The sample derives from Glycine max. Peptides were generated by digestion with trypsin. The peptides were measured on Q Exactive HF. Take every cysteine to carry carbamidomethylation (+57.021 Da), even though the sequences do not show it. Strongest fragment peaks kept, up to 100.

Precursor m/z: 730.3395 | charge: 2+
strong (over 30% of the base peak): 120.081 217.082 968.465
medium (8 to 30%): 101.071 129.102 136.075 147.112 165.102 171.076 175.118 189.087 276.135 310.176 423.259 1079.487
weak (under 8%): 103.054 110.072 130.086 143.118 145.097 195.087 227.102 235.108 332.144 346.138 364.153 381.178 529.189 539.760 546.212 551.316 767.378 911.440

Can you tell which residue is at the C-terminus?
K (lysine).

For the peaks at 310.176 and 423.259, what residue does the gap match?
The gap equals 113.083 and corresponds to leucine or isoleucine (L/I), which has a residue mass of 113.084.

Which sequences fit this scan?
TDFQGGSSEQLYK, 0.99

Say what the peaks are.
[(101.071, "immonium Q"), (120.081, "immonium F"), (129.102, "y1-18"), (130.086, "y1-17"), (136.075, "immonium Y"), (147.112, "y1"), (189.087, "a2"), (217.082, "b2"), (276.135, "int FQ"), (310.176, "y2"), (346.138, "b3-18"), (364.153, "b3"), (423.259, "y3"), (539.760, "y10-18^2+"), (551.316, "y4"), (911.440, "y8"), (968.465, "y9"), (1079.487, "y10-17")]

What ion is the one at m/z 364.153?
The signal at m/z 364.153 corresponds to b3, namely the first 3 residues (TDF), charge 1+.

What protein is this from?
persulfide dioxygenase (GLYII-6, I1M2S7), residues 282 to 294.

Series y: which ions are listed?
y1, y2, y3, y4, y8 and y9.

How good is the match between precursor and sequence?
Calc. m/z 730.3386, error +1.2 ppm.